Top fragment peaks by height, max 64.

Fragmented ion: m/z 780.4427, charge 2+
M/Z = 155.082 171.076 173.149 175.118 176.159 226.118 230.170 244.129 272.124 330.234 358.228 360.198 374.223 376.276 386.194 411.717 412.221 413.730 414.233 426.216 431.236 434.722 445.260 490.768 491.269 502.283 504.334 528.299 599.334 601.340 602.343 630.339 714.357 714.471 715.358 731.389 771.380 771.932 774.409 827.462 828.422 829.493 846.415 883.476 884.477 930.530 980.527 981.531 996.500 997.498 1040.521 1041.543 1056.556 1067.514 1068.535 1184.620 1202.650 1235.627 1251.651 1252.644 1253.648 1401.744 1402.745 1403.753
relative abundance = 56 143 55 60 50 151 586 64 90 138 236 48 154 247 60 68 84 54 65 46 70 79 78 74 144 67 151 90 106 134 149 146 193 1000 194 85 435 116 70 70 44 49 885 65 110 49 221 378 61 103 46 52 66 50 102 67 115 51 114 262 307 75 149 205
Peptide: [TMT6plex]-QSGQTDPLQK[TMT6plex]
How sure: 99%
Intensity explained: 46% | Cleavages seen: 8 of 9 | Protein: Ras GTPase-activating-like protein IQGAP1 (IQGAP1, P46940) | Location: 359-368 | Organism: Homo sapiens | Precursor neutral mass: 1558.871 Da
Peak annotations: 714.471 [y4], 846.415 [b6], 230.170 [tag ion], 376.276 [y1], 358.228 [b1], 714.357 [b5-NH3], 504.334 [y2], 602.343 [a4], 630.339 [b4], 330.234 [a1], 771.932 [p-NH3++], 1202.650 [y9], 731.389 [b5], 445.260 [b2], 502.283 [b3], 1184.620 [b9], 1056.556 [b8], 829.493 [y5]

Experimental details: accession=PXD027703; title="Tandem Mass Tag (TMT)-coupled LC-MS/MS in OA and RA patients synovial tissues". Organism(s): Homo sapiens. Sample conditions: run type: fraction series; material: synovial tissue; mixed groups: rheumatoid arthritis pools and osteoarthritis pools; extract: high pH reversed-phase peptide fraction. Cleaved with trypsin. For these measurements the instrument was Q Exactive and fragmentation was done by HCD.